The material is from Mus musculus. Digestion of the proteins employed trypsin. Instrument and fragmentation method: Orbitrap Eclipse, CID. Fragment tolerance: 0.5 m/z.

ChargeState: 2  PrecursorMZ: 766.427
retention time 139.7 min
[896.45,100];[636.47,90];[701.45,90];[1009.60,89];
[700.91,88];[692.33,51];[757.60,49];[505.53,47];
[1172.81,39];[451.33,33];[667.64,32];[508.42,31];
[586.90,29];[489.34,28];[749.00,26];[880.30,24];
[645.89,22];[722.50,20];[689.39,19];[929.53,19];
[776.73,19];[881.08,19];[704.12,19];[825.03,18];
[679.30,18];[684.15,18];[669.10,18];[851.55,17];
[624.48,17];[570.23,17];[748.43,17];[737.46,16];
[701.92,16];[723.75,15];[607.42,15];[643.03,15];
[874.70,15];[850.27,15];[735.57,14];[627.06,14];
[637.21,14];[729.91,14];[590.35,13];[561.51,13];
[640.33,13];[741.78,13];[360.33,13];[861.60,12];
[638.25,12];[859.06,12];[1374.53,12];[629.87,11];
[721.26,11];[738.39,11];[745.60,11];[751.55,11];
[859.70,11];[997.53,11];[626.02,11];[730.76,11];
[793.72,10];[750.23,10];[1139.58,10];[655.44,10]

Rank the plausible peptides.
(+304.21)-IAFPYLYNNL, 0.98

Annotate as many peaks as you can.
896.45 -> y7 | 636.47 -> y5 or b3 | 1009.60 -> b6 | 757.60 -> precursor-H2O^2 | 1172.81 -> b7 | 489.34 -> b2 | 360.33 -> y3